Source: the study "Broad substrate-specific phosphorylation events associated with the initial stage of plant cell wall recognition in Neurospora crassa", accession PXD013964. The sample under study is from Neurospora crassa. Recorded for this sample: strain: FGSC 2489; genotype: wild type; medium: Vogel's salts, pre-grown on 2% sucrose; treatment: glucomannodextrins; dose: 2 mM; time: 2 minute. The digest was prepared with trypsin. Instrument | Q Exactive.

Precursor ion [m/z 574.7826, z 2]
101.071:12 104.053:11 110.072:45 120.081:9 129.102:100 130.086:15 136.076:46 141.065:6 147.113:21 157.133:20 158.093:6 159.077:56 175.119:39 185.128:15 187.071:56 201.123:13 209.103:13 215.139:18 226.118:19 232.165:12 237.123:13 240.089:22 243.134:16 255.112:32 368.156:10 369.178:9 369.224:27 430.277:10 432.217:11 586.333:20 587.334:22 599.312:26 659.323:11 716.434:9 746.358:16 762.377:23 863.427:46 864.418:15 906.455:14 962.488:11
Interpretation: unidentified